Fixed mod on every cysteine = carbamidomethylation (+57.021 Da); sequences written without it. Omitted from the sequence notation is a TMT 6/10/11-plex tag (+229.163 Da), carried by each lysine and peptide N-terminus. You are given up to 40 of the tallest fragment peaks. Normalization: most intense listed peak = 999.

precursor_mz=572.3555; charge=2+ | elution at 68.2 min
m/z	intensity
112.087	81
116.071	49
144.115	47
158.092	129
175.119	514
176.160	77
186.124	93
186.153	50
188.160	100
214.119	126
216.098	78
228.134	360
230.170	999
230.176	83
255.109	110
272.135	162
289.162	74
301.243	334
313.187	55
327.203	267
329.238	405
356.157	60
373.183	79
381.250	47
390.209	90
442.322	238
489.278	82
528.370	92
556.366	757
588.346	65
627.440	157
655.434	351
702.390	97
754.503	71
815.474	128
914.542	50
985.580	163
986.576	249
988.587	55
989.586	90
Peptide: VINVVTNR
Estimated probability: 99%
PTMs: only the fixed ones
Monoisotopic mass: 1142.6974 Da
Share of listed intensity explained: 83%
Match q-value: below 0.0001
Source protein: peptidylprolyl isomerase (Dmel\CG3511, Q960Q8)
Position in protein: 372-379
Precursor neutral mass: 1142.696 Da
Assignments: 112.087 is immonium R-NH3; 158.092 is y1-NH3; 175.119 is y1; 186.124 is internal NV-CO; 214.119 is internal NV; 216.098 is internal TN; 228.134 is internal IN; 230.170 is tag ion; 272.135 is y2-NH3; 289.162 is y2; 301.243 is a1; 313.187 is internal NVV; 327.203 is internal INV; 329.238 is b1; 373.183 is y3-NH3; 390.209 is y3; 442.322 is b2; 489.278 is y4; 528.370 is a3; 556.366 is b3; 588.346 is y5; 627.440 is a4; 655.434 is b4; 702.390 is y6; 754.503 is b5; 815.474 is y7

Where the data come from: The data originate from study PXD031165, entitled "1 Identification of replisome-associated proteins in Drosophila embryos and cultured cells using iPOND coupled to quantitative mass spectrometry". The sample analysed here came from Drosophila melanogaster. Experimental condition: material: whole embryos; time: 3-5 h after egg laying (post-MZT); extract: iPOND streptavidin pull-down of EdU-labelled nascent chromatin; multiplexed conditions: EdU pulse and thymidine chase replicates. The digestion used trypsin. These are HCD spectra.